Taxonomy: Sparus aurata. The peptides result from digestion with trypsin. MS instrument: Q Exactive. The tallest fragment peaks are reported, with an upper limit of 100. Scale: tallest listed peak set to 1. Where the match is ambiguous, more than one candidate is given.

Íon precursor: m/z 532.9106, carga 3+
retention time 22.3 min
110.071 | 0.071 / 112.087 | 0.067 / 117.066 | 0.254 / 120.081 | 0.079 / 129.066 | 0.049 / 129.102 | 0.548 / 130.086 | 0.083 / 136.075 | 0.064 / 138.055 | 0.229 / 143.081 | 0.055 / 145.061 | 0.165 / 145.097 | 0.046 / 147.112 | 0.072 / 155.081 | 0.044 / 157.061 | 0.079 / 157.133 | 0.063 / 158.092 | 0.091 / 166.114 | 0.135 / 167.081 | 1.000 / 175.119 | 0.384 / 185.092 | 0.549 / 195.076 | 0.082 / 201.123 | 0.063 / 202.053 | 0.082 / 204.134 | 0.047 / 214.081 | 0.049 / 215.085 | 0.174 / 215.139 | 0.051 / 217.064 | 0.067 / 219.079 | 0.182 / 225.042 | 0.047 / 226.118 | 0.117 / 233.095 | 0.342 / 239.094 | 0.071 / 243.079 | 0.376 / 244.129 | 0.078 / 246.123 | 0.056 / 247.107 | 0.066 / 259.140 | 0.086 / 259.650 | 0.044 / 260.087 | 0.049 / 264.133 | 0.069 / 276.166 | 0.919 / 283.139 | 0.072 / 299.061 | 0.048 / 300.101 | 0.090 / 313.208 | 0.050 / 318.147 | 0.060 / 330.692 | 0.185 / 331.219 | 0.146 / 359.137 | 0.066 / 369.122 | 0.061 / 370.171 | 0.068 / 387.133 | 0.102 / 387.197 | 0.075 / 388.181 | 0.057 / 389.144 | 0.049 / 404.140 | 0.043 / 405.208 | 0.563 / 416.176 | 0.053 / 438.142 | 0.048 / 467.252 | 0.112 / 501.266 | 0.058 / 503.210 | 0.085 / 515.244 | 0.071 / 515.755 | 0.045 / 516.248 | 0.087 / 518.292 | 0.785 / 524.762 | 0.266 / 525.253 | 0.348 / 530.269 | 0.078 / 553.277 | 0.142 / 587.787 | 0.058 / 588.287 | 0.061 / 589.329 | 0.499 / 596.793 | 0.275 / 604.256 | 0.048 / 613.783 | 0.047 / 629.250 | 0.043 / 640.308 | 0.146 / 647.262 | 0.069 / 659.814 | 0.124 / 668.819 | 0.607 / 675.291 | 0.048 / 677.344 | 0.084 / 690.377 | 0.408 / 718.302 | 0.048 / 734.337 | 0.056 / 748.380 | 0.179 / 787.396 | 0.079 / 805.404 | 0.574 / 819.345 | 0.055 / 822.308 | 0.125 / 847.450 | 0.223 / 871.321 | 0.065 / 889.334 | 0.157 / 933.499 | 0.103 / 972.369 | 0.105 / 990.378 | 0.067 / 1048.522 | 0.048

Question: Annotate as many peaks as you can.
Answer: {"y1": 175.119, "y2": 276.166, "y3": 405.208, "y4": 518.292, "y4(2+)": 259.650, "y5": 589.329, "y6": 690.377, "y7": 805.404, "y8": 933.499, "y8(2+)": 467.252, "y9": 1048.522, "y9(2+)": 524.762, "y10(2+)": 553.277, "y11(2+)": 596.793, "y12(2+)": 640.308, "y13(2+)": 668.819, "y14(2+)": 734.337, "y1-NH3": 158.092, "y2-NH3": 259.140, "y3-H2O": 387.197, "y3-NH3": 388.181, "y4-NH3": 501.266, "y7-H2O": 787.396, "y9-H2O(2+)": 515.755, "y9-NH3(2+)": 516.248, "y11-H2O(2+)": 587.787, "y13-H2O(2+)": 659.814, "b2-H2O": 243.079, "b3-H2O": 300.101, "b4-H2O": 387.133, "b9-H2O": 889.334, "b10-H2O": 990.378, "a2": 233.095, "GS-CO internal": 117.066, "GS internal": 145.061, "DK internal": 244.129, "SGD internal": 260.087, "GDKD internal": 416.176, "R-NH3 immonium": 112.087, "y11-H2O(2+) 13C": 588.287}

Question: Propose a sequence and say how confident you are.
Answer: EMGSSGDKDTALETR
Posterior probability: 99%
Not ruled out: n/a

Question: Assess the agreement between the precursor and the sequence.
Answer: The computed m/z is 532.9105; the error is therefore +0.2 ppm.

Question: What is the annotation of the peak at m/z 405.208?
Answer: The peak at m/z 405.208 comes from y3, that is, the last 3 residues (ETR), charge 1+.

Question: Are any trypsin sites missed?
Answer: Yes; the enzyme missed 1, after K8.